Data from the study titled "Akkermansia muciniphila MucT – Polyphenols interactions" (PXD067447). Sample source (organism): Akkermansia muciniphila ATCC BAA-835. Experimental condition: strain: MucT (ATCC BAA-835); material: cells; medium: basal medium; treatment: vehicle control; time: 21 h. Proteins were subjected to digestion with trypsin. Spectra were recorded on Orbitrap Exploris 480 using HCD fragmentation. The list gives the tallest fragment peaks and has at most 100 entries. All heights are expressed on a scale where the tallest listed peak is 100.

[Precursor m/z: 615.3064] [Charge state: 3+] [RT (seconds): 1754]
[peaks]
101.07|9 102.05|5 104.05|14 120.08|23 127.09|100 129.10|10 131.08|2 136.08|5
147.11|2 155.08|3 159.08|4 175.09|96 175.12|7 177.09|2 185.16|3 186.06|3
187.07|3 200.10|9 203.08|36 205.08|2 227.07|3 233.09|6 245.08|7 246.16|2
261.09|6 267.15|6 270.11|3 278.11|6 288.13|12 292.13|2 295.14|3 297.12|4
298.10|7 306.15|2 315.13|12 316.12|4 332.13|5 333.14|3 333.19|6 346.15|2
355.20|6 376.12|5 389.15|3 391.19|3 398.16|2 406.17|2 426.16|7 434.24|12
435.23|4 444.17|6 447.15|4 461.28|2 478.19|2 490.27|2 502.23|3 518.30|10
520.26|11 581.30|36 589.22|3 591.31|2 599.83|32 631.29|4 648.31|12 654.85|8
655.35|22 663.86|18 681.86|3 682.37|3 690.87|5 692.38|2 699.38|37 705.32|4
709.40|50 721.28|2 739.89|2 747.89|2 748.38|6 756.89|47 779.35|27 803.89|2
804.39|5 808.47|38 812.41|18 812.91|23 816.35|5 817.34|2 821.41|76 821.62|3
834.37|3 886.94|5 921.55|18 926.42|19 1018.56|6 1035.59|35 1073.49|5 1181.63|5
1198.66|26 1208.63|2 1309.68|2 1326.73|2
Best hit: AMEDAQYNLVKFTSAR 0.99
PTMs: none
Chemical formula: C80H126N22O26S
Calculated mass: 1842.8934 Da
Precursor mass error: +2.1 ppm
Cleavages seen: 15 of 15
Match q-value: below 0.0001
From protein: Tetratricopeptide TPR_2 repeat protein (Amuc_0544, B2UP12)
Position in protein: 905-920
Organism: Akkermansia muciniphila
Interpreted peaks: 175.09 is a2, 821.41 is y14^2, 709.40 is y6, 756.89 is y13^2, 808.47 is y7, 699.38 is y12^2, 203.08 is b2, 581.30 is y5, 1035.59 is y9, 599.83 is y10^2, 1198.66 is y10, 812.91 is y14-NH3^2, 120.08 is imm. F, 655.35 is y11-NH3^2, 663.86 is y11^2, 812.41 is y14-H2O^2, 921.55 is y8, 104.05 is imm. M, 434.24 is y4, 315.13 is DAQ internal, 518.30 is y9^2, 200.10 is AQ internal, 101.07 is imm. Q, 654.85 is y11-H2O^2, 298.10 is EDA-H2O internal, 175.12 is y1, 245.08 is ED internal, 333.19 is y3, 261.09 is ME internal, 1018.56 is y9-NH3, 444.17 is EDAQ internal, 748.38 is y13-NH3^2, 233.09 is ME-CO internal, 278.11 is YN internal, 355.20 is y6^2, 1181.63 is y10-NH3, 886.94 is y15^2, 136.08 is imm. Y, 332.13 is b3, 102.05 is imm. E, 690.87 is y12-NH3^2, 376.12 is MED internal, 316.12 is EDA internal, 447.15 is b4, 187.07 is DA internal, 227.07 is ED-H2O internal, 692.38 is y6-NH3, 406.17 is QYN internal, 478.19 is DAQY internal, 246.16 is y2, 747.89 is y13-H2O^2, 461.28 is y8^2, 292.13 is QY internal
Probably co-isolated: GTFFMQGCNVK (2+), giving 147.11 is y1, 159.08 is b2, 306.15 is b3, 520.26 is y5, 648.31 is y6, 779.35 is y7, 926.42 is y8, 1073.49 is y9